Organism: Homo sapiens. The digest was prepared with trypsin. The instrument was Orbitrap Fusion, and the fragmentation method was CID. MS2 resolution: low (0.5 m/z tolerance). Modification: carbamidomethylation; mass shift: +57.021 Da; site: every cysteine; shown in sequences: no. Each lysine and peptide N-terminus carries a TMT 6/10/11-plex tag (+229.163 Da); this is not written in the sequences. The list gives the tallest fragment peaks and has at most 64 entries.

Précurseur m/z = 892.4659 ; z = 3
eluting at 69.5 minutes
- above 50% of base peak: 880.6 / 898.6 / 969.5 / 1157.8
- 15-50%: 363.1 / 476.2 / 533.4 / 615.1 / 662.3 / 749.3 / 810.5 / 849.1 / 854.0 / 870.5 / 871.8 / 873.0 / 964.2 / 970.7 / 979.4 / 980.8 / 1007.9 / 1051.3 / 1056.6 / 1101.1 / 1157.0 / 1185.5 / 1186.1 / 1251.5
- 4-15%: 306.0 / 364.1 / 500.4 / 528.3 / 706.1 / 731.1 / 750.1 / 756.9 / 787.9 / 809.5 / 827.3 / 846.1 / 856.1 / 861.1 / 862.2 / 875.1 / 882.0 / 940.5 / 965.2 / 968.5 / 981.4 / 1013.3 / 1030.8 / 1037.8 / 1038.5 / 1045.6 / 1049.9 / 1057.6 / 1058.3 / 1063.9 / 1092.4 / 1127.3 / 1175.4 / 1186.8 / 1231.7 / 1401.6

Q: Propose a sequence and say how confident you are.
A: LVEEGIVSPSDLDLVMSEGLGMR, 99%

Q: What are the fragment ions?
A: y2 306.0, y3 363.1, y3 isotope 364.1, y4 476.2, y6 662.3, y7 749.3, y7 isotope 750.1, y15(2+) 810.5, b14(2+) 849.1, y16(2+) 854.0, b6 870.5, b15(2+) 898.6, b16(2+) 964.2, b7 969.5, b7 isotope 970.7, y9 979.4, b8-H2O 1038.5, b8 1056.6, b8 isotope 1057.6, b20(2+) 1157.0, b21(2+) 1185.5

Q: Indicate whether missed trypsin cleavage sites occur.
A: It has none.